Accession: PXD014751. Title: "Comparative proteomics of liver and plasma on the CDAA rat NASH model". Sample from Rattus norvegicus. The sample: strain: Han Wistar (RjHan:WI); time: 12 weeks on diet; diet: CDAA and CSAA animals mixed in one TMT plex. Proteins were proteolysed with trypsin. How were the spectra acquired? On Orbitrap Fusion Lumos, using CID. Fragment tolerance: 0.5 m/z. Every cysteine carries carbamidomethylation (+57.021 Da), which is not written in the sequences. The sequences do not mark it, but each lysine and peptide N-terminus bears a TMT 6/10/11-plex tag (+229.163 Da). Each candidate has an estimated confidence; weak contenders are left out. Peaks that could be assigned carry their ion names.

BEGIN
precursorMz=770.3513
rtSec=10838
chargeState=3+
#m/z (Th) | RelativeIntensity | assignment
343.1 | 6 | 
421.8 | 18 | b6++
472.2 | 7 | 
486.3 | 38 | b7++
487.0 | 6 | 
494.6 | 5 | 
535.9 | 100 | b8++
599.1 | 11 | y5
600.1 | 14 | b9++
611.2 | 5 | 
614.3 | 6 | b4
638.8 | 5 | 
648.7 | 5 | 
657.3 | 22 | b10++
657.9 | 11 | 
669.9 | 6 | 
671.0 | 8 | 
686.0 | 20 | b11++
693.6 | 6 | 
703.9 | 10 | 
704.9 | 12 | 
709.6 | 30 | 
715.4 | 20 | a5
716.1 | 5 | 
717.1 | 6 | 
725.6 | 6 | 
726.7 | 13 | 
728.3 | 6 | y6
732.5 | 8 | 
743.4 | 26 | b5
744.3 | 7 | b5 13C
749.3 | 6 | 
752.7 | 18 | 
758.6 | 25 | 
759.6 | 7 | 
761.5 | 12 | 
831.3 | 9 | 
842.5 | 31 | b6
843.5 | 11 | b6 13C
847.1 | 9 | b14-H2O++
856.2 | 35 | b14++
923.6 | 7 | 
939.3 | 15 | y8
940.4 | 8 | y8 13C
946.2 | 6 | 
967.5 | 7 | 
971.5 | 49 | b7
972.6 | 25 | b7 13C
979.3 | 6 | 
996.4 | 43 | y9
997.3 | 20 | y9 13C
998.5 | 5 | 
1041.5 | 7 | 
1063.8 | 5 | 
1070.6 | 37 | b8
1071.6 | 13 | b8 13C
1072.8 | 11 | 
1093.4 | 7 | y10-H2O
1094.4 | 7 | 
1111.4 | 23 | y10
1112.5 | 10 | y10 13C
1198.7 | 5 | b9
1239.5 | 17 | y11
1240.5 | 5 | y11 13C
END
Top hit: ALAEEVEVQDGPNEDGNM(ox)F
Conf.: firm
Modified residues: oxidation on M18; Molecular formula: C94[13C]4H150N23[15N]O38S; Calculated monoisotopic mass: 2308.0368 Da; Mass error: -2.1 ppm; Matched intensity: 68%; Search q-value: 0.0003; Source protein: Cytochrome c-1 (Cyc1, D3ZFQ8); Termini: one end was not made by the enzyme; Residues whose order the peaks leave open: A1-E4, P12-N13, D15-F19